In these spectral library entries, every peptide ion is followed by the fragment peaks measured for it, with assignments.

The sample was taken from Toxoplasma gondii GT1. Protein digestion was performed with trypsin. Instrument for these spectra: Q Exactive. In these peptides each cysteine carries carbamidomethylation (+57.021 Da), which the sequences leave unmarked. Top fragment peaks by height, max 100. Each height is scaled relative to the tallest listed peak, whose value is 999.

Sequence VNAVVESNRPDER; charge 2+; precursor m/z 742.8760
```
1328.643 -> 34
1310.615 -> 63 = b12
1254.605 -> 24 = y11-NH3
1209.598 -> 33
1183.577 -> 51 = y10-NH3
1181.588 -> 796 = b11
1181.360 -> 18
1109.613 -> 25
1101.537 -> 45 = y9
1084.501 -> 97 = y9-NH3
1046.516 -> 93
1041.489 -> 27
1002.452 -> 22 = y8
985.429 -> 80 = y8-NH3
969.507 -> 65 = b9
947.454 -> 269
942.432 -> 38
941.474 -> 38
914.439 -> 26
913.925 -> 28
890.442 -> 33
873.411 -> 34 = y7
865.387 -> 20
857.862 -> 19
856.389 -> 48 = y7-NH3
837.405 -> 19
816.882 -> 46
813.394 -> 23
775.401 -> 61
768.355 -> 20
738.308 -> 17
734.367 -> 102 = parent-NH3 2+
733.863 -> 71 = parent-H2O 2+
733.335 -> 17
725.355 -> 20
699.326 -> 47
693.332 -> 26 = y12 2+
685.819 -> 27
665.570 -> 22
636.323 -> 27 = y11 2+
632.309 -> 24
622.297 -> 29
570.267 -> 18
545.258 -> 19
516.241 -> 67 = y4
474.227 -> 21
446.217 -> 16
439.128 -> 71
437.207 -> 38 = y7 2+
416.036 -> 24
390.246 -> 18
384.223 -> 67 = b4
359.028 -> 46
356.231 -> 24 = a4
355.162 -> 16
355.068 -> 21
348.117 -> 82
340.674 -> 17
329.126 -> 25
304.282 -> 75
304.202 -> 28
304.161 -> 999 = y2
304.120 -> 29
299.061 -> 82
287.133 -> 19 = y2-NH3
286.152 -> 38 = y2-H2O
285.155 -> 177 = b3
276.065 -> 132
269.123 -> 22
240.096 -> 24
239.094 -> 23
235.142 -> 18
214.118 -> 111 = b2
199.180 -> 25
186.122 -> 14 = a2
181.922 -> 14
175.119 -> 259 = y1
169.096 -> 21
159.077 -> 26
149.045 -> 16
141.958 -> 14
141.102 -> 20
136.076 -> 77
133.061 -> 29
131.293 -> 19
131.284 -> 34
129.102 -> 64
127.303 -> 17
112.087 -> 16 = Imm-R-NH3
110.071 -> 19
```
Confidence in the match: high

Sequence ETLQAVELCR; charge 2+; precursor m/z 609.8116
```
988.524 -> 125 = y8
879.436 -> 73
875.440 -> 399 = y7
858.414 -> 231 = y7-NH3
857.430 -> 42 = y7-H2O
814.391 -> 44
808.396 -> 69
766.386 -> 45
750.295 -> 33
747.382 -> 966 = y6
740.370 -> 44
696.354 -> 45
676.345 -> 449 = y5
654.362 -> 50
603.309 -> 52
592.217 -> 63
584.305 -> 46
583.316 -> 51
577.277 -> 432 = y4
559.266 -> 43 = y4-H2O
539.330 -> 70
529.293 -> 38
525.264 -> 96 = b5-H2O
454.231 -> 114 = b4-H2O
448.235 -> 215 = y3
442.279 -> 105
431.207 -> 35 = y3-NH3
429.220 -> 104 = y7-H2O 2+
401.213 -> 34
398.204 -> 36
397.210 -> 55
343.198 -> 66 = internal-TLQ
335.151 -> 98 = y2
327.167 -> 35
326.171 -> 161 = b3-H2O
319.113 -> 75
318.122 -> 76 = y2-NH3
313.186 -> 44 = internal-LQA
308.161 -> 112
304.278 -> 39
282.145 -> 34
280.166 -> 74
270.168 -> 48
254.150 -> 33
247.107 -> 64
246.156 -> 50
243.131 -> 39
242.150 -> 206 = internal-LQ
240.133 -> 38
231.097 -> 126 = b2
228.134 -> 62
226.119 -> 57
225.124 -> 42
219.114 -> 36
215.140 -> 124 = internal-TL
213.087 -> 225 = b2-H2O
212.103 -> 35
210.370 -> 105
203.103 -> 101 = a2
201.123 -> 82
200.140 -> 38
200.103 -> 38 = internal-QA
197.128 -> 55 = internal-TL-H2O
195.077 -> 93
191.118 -> 63
187.144 -> 66 = internal-TL-CO
186.124 -> 52
185.165 -> 64
185.092 -> 118
183.149 -> 50
183.113 -> 40
181.097 -> 45
175.119 -> 267 = y1
173.128 -> 77
171.113 -> 43 = internal-AV
169.097 -> 36
167.093 -> 68
159.076 -> 51
158.093 -> 41 = y1-NH3
157.133 -> 50
155.081 -> 57
147.113 -> 73
143.118 -> 96 = internal-AV-CO
141.102 -> 87
141.065 -> 43
140.071 -> 55
137.046 -> 46
136.076 -> 156
133.043 -> 76 = Imm-C(cam)
131.119 -> 70
130.086 -> 55
129.102 -> 325
129.066 -> 38
127.087 -> 33
120.081 -> 434
115.087 -> 49
110.072 -> 160
102.055 -> 130 = a1
101.071 -> 174 = Imm-Q
86.097 -> 999 = Imm-L/I
```
Confidence in the match: high

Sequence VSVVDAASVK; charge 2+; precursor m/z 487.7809
```
875.482 -> 130 = y9
804.459 -> 86
788.451 -> 171 = y8
745.456 -> 29
729.433 -> 16
689.384 -> 357 = y7
671.371 -> 19 = y7-H2O
646.393 -> 30
643.379 -> 17
632.418 -> 136
630.352 -> 16
590.315 -> 281 = y6
587.282 -> 21
582.331 -> 25
581.333 -> 24
544.331 -> 21
533.306 -> 55
530.263 -> 46
525.268 -> 36
515.293 -> 45
482.261 -> 17 = b5-H2O
475.288 -> 123 = y5
465.278 -> 36
456.249 -> 18
454.230 -> 29
444.206 -> 23
434.236 -> 41
426.197 -> 57
404.252 -> 43 = y4
388.294 -> 18
358.215 -> 17
357.177 -> 21 = internal-VDAA
355.158 -> 21
343.162 -> 49
333.213 -> 69 = y3
327.131 -> 42
304.273 -> 26
298.141 -> 17
287.174 -> 33
286.177 -> 33 = b3
286.143 -> 24
275.209 -> 36
272.172 -> 144
270.146 -> 42
270.112 -> 20
268.166 -> 151 = b3-H2O
262.154 -> 17
260.198 -> 24
258.110 -> 29 = internal-DAA
257.196 -> 16
246.182 -> 35 = y2
245.130 -> 35
244.167 -> 18
242.187 -> 27
240.135 -> 27
229.119 -> 40
228.135 -> 38
226.118 -> 22
217.137 -> 43
210.048 -> 61
210.022 -> 46
204.135 -> 16
201.124 -> 72
200.140 -> 28
199.180 -> 20
199.144 -> 40 = internal-VV
190.119 -> 16
187.108 -> 222 = b2
185.166 -> 26
185.129 -> 31
183.113 -> 42
175.120 -> 59
173.129 -> 33
171.149 -> 90 = internal-VV-CO
171.113 -> 16
169.098 -> 41 = b2-H2O
159.113 -> 282 = a2
157.134 -> 41
155.081 -> 29
147.113 -> 89 = y1
143.118 -> 458
141.103 -> 40
136.076 -> 45
133.043 -> 18
130.087 -> 42 = y1-NH3
129.103 -> 163 = y1-H2O
127.051 -> 31
120.081 -> 60
110.072 -> 37
102.055 -> 30
101.072 -> 33
98.097 -> 44
87.056 -> 22
86.097 -> 374
84.082 -> 87 = Imm-K-NH3
84.045 -> 34
75.056 -> 33
74.061 -> 35
72.081 -> 999 = Imm-V
70.066 -> 184
```
Confidence in the match: high